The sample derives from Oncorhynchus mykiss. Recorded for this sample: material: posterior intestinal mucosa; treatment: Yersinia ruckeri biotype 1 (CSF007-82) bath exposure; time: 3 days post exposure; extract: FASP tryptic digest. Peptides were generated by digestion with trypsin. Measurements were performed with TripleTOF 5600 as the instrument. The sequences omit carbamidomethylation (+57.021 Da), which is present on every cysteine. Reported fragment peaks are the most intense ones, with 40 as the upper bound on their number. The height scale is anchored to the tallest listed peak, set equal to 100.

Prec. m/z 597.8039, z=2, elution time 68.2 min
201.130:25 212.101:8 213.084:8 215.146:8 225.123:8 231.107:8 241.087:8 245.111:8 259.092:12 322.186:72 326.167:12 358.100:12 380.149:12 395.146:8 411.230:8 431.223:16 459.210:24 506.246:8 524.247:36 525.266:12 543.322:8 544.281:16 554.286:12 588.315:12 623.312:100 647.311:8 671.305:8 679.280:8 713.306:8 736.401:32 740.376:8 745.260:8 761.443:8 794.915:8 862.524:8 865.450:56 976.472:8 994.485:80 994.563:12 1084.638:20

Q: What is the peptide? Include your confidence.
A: SLEEIVSDFR, very high

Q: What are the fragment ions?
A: 623.312 (y5); 994.485 (y8); 322.186 (y2); 865.450 (y7); 524.247 (y4); 736.401 (y6); 459.210 (b4); 259.092 (int(EE)); 554.286 (y9²⁺); 976.472 (y8-H2O); 740.376 (b7-H2O)